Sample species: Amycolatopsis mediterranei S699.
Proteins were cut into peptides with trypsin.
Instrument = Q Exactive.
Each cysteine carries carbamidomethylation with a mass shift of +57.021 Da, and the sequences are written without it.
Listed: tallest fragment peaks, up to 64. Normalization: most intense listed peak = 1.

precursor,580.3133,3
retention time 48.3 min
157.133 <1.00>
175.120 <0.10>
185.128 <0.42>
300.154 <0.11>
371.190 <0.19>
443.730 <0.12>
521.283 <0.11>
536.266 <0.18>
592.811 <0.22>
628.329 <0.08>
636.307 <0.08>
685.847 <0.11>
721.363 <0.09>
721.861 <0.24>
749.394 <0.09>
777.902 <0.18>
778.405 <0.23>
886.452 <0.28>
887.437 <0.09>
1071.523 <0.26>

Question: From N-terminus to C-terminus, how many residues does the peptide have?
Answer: Residue count: 16.

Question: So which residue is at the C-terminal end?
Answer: Arginine, symbol R.

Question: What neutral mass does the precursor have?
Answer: In daltons, 1737.918, from (m/z − 1.00728) × 3.

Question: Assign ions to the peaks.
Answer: a2 = 157.133, y1 = 175.120, b2 = 185.128, internal LAD = 300.154, internal LADA = 371.190, y7 2+ = 443.730, y4 = 521.283, y9 2+ = 536.266, y10 2+ = 592.811, y11 2+ = 628.329, y5 = 636.307, y12 2+ = 685.847, y13 2+ = 721.363, y6 = 749.394, y14 2+ = 777.902, y14 2+ 13C = 778.405, y7 = 886.452, y9 = 1071.523

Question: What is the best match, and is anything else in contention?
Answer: AILADALGQHLDAFQR
Conf.: secure, 99%

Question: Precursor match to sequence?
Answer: Referenced to the computed m/z of 580.3127, the error is +1.1 ppm.

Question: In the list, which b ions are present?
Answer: b2.

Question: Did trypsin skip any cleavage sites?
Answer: Count: 0.

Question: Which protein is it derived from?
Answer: Phosphoglycerate mutase (RAM_23610, A0A9R0NYZ6), residues 160 to 175.